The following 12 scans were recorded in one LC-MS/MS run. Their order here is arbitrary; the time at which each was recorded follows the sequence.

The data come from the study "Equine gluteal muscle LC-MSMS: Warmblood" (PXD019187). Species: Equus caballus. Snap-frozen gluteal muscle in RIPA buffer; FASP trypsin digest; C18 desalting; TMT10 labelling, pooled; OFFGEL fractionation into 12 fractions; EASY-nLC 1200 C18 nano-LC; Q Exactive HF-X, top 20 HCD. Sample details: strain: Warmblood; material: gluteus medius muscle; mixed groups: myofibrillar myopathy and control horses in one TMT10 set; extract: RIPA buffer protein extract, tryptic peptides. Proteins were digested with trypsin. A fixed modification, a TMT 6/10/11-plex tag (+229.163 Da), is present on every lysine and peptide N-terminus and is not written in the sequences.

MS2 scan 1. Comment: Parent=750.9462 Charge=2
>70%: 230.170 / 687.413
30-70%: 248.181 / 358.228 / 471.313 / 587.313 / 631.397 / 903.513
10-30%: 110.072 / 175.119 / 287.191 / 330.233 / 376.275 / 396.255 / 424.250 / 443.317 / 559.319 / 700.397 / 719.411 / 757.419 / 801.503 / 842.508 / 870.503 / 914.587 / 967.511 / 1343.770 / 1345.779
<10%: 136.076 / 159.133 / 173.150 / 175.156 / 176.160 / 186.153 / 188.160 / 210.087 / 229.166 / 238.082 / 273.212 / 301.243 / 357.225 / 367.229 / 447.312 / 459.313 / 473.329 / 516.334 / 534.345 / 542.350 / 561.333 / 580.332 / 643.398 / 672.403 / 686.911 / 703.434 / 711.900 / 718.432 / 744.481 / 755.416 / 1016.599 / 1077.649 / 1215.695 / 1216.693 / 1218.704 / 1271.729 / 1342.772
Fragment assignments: 376.275 -> y1 +K, 447.312 -> y2 +A, 534.345 -> y3 +S, 631.397 -> y4 +P, 744.481 -> y5 +L, 801.503 -> y6 +G, 914.587 -> y7 +I, 1077.649 -> y8 +Y, 287.191 -> b1 +G, 424.250 -> b2 +H, 587.313 -> b3 +Y, 700.397 -> b4 +I, 757.419 -> b5 +G, 870.503 -> b6 +L, 516.334 -> y3-18, 396.255 -> a2, 559.319 -> a3, 672.403 -> a4, 842.508 -> a6, 110.072 -> H immonium, 136.076 -> Y immonium, 230.170 -> cleaved tag
Proposed peptide: GHYIGLPSAK, 99%
Elution time: 47.4 minutes

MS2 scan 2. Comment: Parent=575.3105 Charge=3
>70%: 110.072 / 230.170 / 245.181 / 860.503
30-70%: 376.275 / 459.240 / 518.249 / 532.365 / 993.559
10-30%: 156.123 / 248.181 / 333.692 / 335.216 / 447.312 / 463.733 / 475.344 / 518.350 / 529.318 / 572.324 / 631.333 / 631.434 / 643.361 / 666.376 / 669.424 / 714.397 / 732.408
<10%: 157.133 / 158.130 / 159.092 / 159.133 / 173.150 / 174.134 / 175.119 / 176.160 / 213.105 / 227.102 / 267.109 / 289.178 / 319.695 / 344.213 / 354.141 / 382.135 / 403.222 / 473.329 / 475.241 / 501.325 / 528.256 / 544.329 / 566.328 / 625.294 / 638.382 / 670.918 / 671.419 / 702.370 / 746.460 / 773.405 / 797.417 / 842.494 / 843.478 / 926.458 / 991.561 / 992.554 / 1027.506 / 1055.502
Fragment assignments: 376.275 -> y1 +K, 475.344 -> y2 +V, 532.365 -> y3 +G, 669.424 -> y4 +H, 335.216 -> y4(2+), 529.318 -> b3 +IGE, 666.376 -> b4 +H, 333.692 -> b4(2+), 797.417 -> b5 +M, 926.458 -> b6 +E, 463.733 -> b6(2+), 1055.502 -> b7 +E, 528.256 -> b7(2+), 625.294 -> b9(2+) +HG, 501.325 -> a3, 638.382 -> a4, 1027.506 -> a7, 110.072 -> H immonium, 230.170 -> cleaved tag
Proposed peptide: IGEHMEEHGVK, 99%
Elution time: 36.2 minutes

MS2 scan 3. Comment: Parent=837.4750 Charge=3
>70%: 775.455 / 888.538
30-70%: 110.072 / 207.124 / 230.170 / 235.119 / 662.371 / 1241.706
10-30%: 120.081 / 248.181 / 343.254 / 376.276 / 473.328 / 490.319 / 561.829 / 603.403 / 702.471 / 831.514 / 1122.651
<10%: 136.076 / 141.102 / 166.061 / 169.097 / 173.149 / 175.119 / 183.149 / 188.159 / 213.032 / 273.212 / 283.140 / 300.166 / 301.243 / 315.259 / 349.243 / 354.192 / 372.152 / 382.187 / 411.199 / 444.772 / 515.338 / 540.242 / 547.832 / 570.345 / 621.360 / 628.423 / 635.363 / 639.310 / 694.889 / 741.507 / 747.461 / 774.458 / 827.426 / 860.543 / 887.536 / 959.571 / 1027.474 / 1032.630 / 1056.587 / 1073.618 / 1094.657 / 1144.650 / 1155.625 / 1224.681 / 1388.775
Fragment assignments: 376.276 -> y1 +K, 603.403 -> y3 +LN, 702.471 -> y4 +V, 831.514 -> y5 +E, 959.571 -> y6 +Q, 1073.618 -> y7 +N, 1144.650 -> y8 +A, 1241.706 -> y9 +P, 621.360 -> y9(2+), 1388.775 -> y10 +F, 694.889 -> y10(2+), 343.254 -> b1 +L, 490.319 -> b2 +F, 662.371 -> b4 +GD, 775.455 -> b5 +I, 888.538 -> b6 +I, 1122.651 -> b8 +PH, 561.829 -> b8(2+), 635.363 -> b9(2+) +F, 1056.587 -> y7-17, 1224.681 -> y9-17, 315.259 -> a1, 747.461 -> a5, 860.543 -> a6, 1094.657 -> a8, 141.102 -> int PA-28, 169.097 -> int PA, 207.124 -> int PH-28, 235.119 -> int PH, 283.140 -> int PAN, 372.152 -> int NQE, 382.187 -> int PHF, 411.199 -> int PANQ, 540.242 -> int PANQE, 639.310 -> int PANQEV, 110.072 -> H immonium, 120.081 -> F immonium, 230.170 -> cleaved tag
Proposed peptide: LFGDIIPHFPANQEVLNK, 99%
Elution time: 84.7 minutes

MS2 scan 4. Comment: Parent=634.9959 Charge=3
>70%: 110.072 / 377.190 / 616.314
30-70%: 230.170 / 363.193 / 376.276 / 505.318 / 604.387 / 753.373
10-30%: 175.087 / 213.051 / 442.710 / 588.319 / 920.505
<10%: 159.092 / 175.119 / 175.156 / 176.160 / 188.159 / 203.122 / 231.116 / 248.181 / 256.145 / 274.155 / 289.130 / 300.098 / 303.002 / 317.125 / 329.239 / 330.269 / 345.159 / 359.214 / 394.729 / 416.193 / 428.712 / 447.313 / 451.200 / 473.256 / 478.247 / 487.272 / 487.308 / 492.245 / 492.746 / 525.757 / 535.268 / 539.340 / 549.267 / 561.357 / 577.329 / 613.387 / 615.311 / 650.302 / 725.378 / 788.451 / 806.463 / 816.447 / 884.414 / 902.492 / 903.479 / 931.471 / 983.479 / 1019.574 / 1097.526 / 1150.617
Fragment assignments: 376.276 -> y1 +K, 505.318 -> y2 +E, 604.387 -> y3 +V, 806.463 -> y4 +W[Oxidation], 920.505 -> y5 +N, 1019.574 -> y6 +V, 1150.617 -> y7 +M, 359.214 -> b1 +E, 487.272 -> b2 +Q, 616.314 -> b3 +E, 753.373 -> b4 +H, 377.190 -> b4(2+), 884.414 -> b5 +M, 442.710 -> b5(2+), 983.479 -> b6 +V, 492.245 -> b6(2+), 1097.526 -> b7 +N, 549.267 -> b7(2+), 650.302 -> b8(2+) +W[Oxidation], 487.308 -> y2-18, 788.451 -> y4-18, 394.729 -> y4-18(2+), 902.492 -> y5-18, 903.479 -> y5-17, 588.319 -> a3, 725.378 -> a4, 203.122 -> int MV-28, 231.116 -> int MV, 289.130 -> int NW[Oxidation]-28, 317.125 -> int NW[Oxidation], 345.159 -> int MVN, 416.193 -> int VNW[Oxidation], 110.072 -> H immonium, 159.092 -> W immonium, 230.170 -> cleaved tag
Proposed peptide: EQEHMVNW[Oxidation]VEK, 99%
Elution time: 48.5 minutes

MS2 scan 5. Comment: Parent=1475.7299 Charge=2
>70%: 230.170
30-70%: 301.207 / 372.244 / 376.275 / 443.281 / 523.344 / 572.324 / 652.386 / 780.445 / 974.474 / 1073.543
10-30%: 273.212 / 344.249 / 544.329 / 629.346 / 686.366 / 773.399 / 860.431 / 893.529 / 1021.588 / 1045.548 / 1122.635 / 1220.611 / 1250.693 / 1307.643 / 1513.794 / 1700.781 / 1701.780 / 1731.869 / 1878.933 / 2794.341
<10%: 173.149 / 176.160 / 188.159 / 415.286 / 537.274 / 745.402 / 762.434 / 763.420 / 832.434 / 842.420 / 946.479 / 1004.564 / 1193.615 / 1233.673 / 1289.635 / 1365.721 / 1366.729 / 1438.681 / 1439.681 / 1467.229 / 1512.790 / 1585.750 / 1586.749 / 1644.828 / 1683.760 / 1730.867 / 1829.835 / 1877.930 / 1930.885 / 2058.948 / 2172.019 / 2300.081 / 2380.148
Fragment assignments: 376.275 -> y1 +K, 523.344 -> y2 +F, 652.386 -> y3 +E, 780.445 -> y4 +Q, 893.529 -> y5 +I, 1021.588 -> y6 +Q, 1122.635 -> y7 +T, 1250.693 -> y8 +Q, 1365.721 -> y9 +D, 1512.790 -> y10 +F, 1730.867 -> y12 +SM, 1877.930 -> y13 +F, 301.207 -> b1 +A, 372.244 -> b2 +A, 443.281 -> b3 +A, 572.324 -> b4 +E, 629.346 -> b5 +G, 686.366 -> b6 +G, 773.399 -> b7 +S, 860.431 -> b8 +S, 974.474 -> b9 +N, 1073.543 -> b10 +V, 1220.611 -> b11 +F, 1307.643 -> b12 +S, 1438.681 -> b13 +M, 1585.750 -> b14 +F, 1700.781 -> b15 +D, 762.434 -> y4-18, 763.420 -> y4-17, 1004.564 -> y6-17, 1233.673 -> y8-17, 842.420 -> b8-18, 1289.635 -> b12-18, 1683.760 -> b15-17, 273.212 -> a1, 344.249 -> a2, 415.286 -> a3, 544.329 -> a4, 745.402 -> a7, 832.434 -> a8, 946.479 -> a9, 1045.548 -> a10, 1467.229 -> p-17(2+), 230.170 -> cleaved tag, 1366.729 -> y9 M+1, 1439.681 -> b13 M+1, 1513.794 -> y10 M+1, 1586.749 -> b14 M+1, 1701.780 -> b15 M+1, 1731.869 -> y12 M+1, 1878.933 -> y13 M+1
Proposed peptide: AAAEGGSSNVFSMFDQTQIQEFK, 99%
Elution time: 89.1 minutes

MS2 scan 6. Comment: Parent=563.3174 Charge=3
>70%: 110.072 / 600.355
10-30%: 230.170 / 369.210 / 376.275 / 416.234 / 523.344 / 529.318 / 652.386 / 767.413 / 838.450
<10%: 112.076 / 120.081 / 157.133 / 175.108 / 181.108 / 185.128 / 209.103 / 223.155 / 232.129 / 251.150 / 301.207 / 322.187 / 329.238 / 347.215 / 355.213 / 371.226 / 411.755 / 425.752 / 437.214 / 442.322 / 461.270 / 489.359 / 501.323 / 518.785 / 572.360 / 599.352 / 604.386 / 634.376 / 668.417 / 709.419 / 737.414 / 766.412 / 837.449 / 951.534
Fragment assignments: 376.275 -> y1 +K, 523.344 -> y2 +F, 652.386 -> y3 +E, 767.413 -> y4 +D, 838.450 -> y5 +A, 951.534 -> y6 +L, 301.207 -> b1 +A, 416.234 -> b2 +D, 529.318 -> b3 +I, 600.355 -> b4 +A, 737.414 -> b5 +H, 369.210 -> b5(2+), 425.752 -> b6(2+) +L, 461.270 -> b7(2+) +A, 518.785 -> b8(2+) +D, 634.376 -> y3-18, 501.323 -> a3, 572.360 -> a4, 709.419 -> a5, 157.133 -> int IA-28, 181.108 -> int AH-28, 185.128 -> int IA, 209.103 -> int AH, 223.155 -> int HL-28, 251.150 -> int HL, 322.187 -> int IAH, 437.214 -> int DIAH, 110.072 -> H immonium, 120.081 -> F immonium, 230.170 -> cleaved tag
Proposed peptide: ADIAHLADEFK, 99%
Elution time: 72.8 minutes

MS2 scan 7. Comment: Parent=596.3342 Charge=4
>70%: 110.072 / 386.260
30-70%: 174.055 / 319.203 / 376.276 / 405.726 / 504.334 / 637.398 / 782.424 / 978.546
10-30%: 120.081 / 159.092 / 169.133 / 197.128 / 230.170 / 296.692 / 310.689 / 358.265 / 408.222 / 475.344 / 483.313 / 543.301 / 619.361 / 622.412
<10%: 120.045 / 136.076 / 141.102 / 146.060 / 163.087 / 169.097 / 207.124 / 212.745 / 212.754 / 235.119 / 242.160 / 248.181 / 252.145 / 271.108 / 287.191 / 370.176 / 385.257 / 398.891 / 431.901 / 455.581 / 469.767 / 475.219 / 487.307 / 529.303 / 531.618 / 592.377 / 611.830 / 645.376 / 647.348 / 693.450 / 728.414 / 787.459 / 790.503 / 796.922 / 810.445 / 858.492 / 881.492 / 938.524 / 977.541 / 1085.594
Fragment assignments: 376.276 -> y1 +K, 475.344 -> y2 +V, 622.412 -> y3 +F, 693.450 -> y4 +A, 790.503 -> y5 +P, 938.524 -> b7, 469.767 -> b7(2+), 1085.594 -> b8 +F, 543.301 -> b8(2+), 611.830 -> b9(2+) +H, 408.222 -> b9(3+), 647.348 -> b10(2+) +A, 431.901 -> b10(3+), 455.581 -> b11(3+) +A, 796.922 -> b13(2+) +LD, 531.618 -> b13(3+), 358.265 -> y1-18, 110.072 -> H immonium, 120.081 -> F immonium, 230.170 -> cleaved tag
Proposed peptide: SRPAPAEFHAALDPAFVK, 99%
Probable second peptide in the scan: GVPHWPVYDQK/3 at m/z 595.33, with 386.260 -> b2, 483.313 -> b3, 504.334 -> y2, 619.361 -> y3, 782.424 -> y4, 881.492 -> y5, 978.546 -> y6
Elution time: 57.5 minutes

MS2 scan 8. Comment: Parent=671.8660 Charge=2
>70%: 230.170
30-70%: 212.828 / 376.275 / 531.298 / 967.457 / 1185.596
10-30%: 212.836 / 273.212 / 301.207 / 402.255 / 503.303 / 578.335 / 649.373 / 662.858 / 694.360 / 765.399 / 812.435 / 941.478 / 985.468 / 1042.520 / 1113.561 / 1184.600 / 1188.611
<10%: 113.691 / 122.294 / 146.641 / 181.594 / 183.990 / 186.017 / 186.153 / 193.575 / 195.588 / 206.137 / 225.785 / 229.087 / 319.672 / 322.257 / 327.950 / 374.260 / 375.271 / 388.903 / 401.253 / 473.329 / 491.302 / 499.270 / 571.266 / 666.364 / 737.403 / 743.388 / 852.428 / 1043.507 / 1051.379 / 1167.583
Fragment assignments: 376.275 -> y1 +K, 491.302 -> y2 +D, 578.335 -> y3 +S, 649.373 -> y4 +A, 812.435 -> y5 +Y, 941.478 -> y6 +E, 1042.520 -> y7 +T, 301.207 -> b1 +A, 402.255 -> b2 +T, 531.298 -> b3 +E, 694.360 -> b4 +Y, 765.399 -> b5 +A, 852.428 -> b6 +S, 967.457 -> b7 +D, 273.212 -> a1, 374.260 -> a2, 503.303 -> a3, 666.364 -> a4, 737.403 -> a5, 662.858 -> p-18(2+), 230.170 -> cleaved tag, 1043.507 -> y7 M+1
Proposed peptide: ATEYASDK, 99%
Elution time: 37.8 minutes

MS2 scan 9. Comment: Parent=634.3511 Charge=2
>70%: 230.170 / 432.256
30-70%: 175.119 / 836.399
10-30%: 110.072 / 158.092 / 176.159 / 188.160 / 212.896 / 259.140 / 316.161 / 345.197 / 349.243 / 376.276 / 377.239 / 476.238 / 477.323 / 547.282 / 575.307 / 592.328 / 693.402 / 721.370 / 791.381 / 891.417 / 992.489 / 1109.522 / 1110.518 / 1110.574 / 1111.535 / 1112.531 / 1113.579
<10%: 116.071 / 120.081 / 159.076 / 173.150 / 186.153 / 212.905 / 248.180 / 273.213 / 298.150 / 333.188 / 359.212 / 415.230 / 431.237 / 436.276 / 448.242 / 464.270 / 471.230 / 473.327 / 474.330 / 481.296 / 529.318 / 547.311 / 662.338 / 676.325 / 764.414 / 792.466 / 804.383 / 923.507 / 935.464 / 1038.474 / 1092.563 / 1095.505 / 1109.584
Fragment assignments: 376.276 -> y1 +K, 477.323 -> y2 +T, 693.402 -> y4 +SE, 792.466 -> y5 +V, 923.507 -> y6 +M, 345.197 -> b1 +D, 476.238 -> b2 +M, 575.307 -> b3 +V, 662.338 -> b4 +S, 791.381 -> b5 +E, 448.242 -> a2, 547.311 -> a3, 230.170 -> cleaved tag
Proposed peptide: DMVSETK, 99%
Probable second peptide in the scan: FSQEDVGTR/2 at m/z 634.33, with 175.119 -> y1, 333.188 -> y3, 432.256 -> y4, 464.270 -> b2, 547.282 -> y5, 592.328 -> b3, 676.325 -> y6, 721.370 -> b4, 804.383 -> y7, 836.399 -> b5, 891.417 -> y8, 935.464 -> b6, 992.489 -> b7
Elution time: 41.1 minutes

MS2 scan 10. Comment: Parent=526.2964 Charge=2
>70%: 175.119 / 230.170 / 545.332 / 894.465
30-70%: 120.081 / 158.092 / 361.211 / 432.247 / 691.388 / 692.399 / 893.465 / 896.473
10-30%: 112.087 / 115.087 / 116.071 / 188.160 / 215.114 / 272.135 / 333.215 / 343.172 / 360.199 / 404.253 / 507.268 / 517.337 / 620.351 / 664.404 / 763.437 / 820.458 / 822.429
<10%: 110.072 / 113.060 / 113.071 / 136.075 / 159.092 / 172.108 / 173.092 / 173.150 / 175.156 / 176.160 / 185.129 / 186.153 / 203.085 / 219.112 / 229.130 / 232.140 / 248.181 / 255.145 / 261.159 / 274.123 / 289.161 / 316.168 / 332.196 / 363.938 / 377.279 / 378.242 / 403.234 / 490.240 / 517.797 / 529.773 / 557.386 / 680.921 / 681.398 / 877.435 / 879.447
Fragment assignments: 175.119 -> y1 +R, 232.140 -> y2 +G, 289.161 -> y3 +G, 360.199 -> y4 +A, 507.268 -> y5 +F, 620.351 -> y6 +L, 691.388 -> y7 +A, 361.211 -> b1 +M, 432.247 -> b2 +A, 545.332 -> b3 +L, 692.399 -> b4 +F, 763.437 -> b5 +A, 820.458 -> b6 +G, 158.092 -> y1-17, 215.114 -> y2-17, 272.135 -> y3-17, 343.172 -> y4-17, 490.240 -> y5-17, 333.215 -> a1, 404.253 -> a2, 517.337 -> a3, 664.404 -> a4, 185.129 -> int AL, 219.112 -> int FA, 261.159 -> int LF, 332.196 -> int ALF, 403.234 -> int ALFA, 112.087 -> R-17 immonium, 120.081 -> F immonium, 230.170 -> cleaved tag
Proposed peptide: MALFAGGR, 99%
Elution time: 59.4 minutes

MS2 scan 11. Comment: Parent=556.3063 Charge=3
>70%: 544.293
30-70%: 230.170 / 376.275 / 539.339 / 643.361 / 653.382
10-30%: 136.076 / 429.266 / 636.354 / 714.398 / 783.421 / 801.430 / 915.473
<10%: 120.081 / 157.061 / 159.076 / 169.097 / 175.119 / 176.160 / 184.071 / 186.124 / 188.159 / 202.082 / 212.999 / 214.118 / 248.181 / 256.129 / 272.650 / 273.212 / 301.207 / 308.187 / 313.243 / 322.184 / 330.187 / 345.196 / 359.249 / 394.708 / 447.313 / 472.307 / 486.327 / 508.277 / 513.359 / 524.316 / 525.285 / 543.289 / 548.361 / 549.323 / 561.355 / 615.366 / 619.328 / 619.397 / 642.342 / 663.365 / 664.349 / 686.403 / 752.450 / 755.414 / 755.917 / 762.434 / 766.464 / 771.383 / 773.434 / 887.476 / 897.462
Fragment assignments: 376.275 -> y1 +K, 539.339 -> y2 +Y, 653.382 -> y3 +N, 752.450 -> y4 +V, 301.207 -> b1 +A, 429.266 -> b2 +Q, 544.293 -> b3 +D, 643.361 -> b4 +V, 714.398 -> b5 +A, 801.430 -> b6 +S, 915.473 -> b7 +N, 359.249 -> y1-17, 636.354 -> y3-17, 783.421 -> b6-18, 897.462 -> b7-18, 273.212 -> a1, 615.366 -> a4, 686.403 -> a5, 773.434 -> a6, 887.476 -> a7, 159.076 -> int AS, 184.071 -> int SN-18, 186.124 -> int NV-28, 202.082 -> int SN, 214.118 -> int NV, 136.076 -> Y immonium, 230.170 -> cleaved tag
Proposed peptide: AQDVASNVNYK, 99%
Elution time: 46.6 minutes

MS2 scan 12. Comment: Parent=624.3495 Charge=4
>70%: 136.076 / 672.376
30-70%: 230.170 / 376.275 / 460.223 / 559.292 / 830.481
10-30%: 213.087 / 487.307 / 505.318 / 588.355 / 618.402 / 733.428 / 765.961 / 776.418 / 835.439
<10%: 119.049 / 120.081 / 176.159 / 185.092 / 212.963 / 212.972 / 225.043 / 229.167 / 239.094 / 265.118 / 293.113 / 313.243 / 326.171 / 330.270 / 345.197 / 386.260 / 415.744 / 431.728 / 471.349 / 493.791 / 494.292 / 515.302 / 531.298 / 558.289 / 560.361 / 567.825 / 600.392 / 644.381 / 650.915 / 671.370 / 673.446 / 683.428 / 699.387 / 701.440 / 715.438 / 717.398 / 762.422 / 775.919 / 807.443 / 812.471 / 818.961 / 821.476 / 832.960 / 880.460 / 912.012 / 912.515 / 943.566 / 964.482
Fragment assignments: 376.275 -> y1 +K, 505.318 -> y2 +E, 618.402 -> y3 +L, 733.428 -> y4 +D, 830.481 -> y5 +P, 415.744 -> y5(2+), 943.566 -> y6 +L, 650.915 -> y7(2+) +K, 715.438 -> y8(2+) +E, 765.961 -> y9(2+) +T, 912.012 -> y11(2+) +YE, 717.398 -> y14(3+) +DVL, 345.197 -> b1 +D, 460.223 -> b2 +D, 559.292 -> b3 +V, 672.376 -> b4 +L, 835.439 -> b5 +Y, 964.482 -> b6 +E, 776.418 -> b9(2+) +TEK, 832.960 -> b10(2+) +L, 487.307 -> y2-18, 600.392 -> y3-18, 812.471 -> y5-18, 821.476 -> y10-18(2+), 531.298 -> a3, 644.381 -> a4, 807.443 -> a5, 185.092 -> int PD-28, 213.087 -> int PD, 265.118 -> int YE-28, 293.113 -> int YE, 326.171 -> int LPD, 471.349 -> int KL, 588.355 -> int TEK, 683.428 -> int KLPD, 701.440 -> int TEKL, 136.076 -> Y immonium, 230.170 -> cleaved tag, 912.515 -> y11(2+) M+1
Proposed peptide: DDVLYETEKLPDLEK, 99%
Elution time: 74.9 minutes